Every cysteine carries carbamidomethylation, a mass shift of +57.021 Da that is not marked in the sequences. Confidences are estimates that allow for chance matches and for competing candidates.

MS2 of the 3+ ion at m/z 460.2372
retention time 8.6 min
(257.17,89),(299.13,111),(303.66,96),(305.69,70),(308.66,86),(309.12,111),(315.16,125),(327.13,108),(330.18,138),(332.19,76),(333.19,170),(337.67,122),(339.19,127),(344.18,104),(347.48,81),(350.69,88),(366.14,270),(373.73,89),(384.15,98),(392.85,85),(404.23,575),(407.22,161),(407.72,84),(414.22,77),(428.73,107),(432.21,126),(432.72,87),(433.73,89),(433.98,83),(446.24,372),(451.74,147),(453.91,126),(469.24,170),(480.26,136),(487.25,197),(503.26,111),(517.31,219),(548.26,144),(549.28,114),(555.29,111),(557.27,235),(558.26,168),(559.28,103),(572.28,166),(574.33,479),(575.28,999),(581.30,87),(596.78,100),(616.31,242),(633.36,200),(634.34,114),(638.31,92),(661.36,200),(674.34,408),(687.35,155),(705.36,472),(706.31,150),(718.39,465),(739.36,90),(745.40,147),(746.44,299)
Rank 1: FAKEGTAVENNAK, 0.99
Modifications: none
Theoretical neutral mass: 1377.6888 Da
Mass error: +0.7 ppm
Backbone bonds with an ion: 6 of 12
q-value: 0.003
Organism: Myxococcus xanthus
Termini: one end was not made by the enzyme
Residues whose order the peaks leave open: A2-T6, N11-K13
Fragment matches: 332.19 [y3], 446.24 [y4], 575.28 [y5], 674.34 [y6], 337.67 [y6^2], 745.40 [y7], 616.31 [y12^2], 705.36 [b7], 315.16 [y3-17], 557.27 [y5-18], 330.18 [b3-17], 308.66 [b6-18^2], 687.35 [b7-18], 344.18 [b7-18^2], 572.28 [b11-18^2]

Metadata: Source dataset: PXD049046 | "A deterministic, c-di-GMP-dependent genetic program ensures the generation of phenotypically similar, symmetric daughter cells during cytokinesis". The analysed material came from Myxococcus xanthus. Sample conditions: material: cells; treatment: biotin 100 µM and cephalexin 35 µg/ml; time: 4 h; medium: 1% CTT liquid medium; extract: streptavidin enrichment of biotinylated proteins, on-bead tryptic digest. Digestion enzyme: trypsin. Spectra were acquired by HCD fragmentation; the instrument was Orbitrap Exploris 480.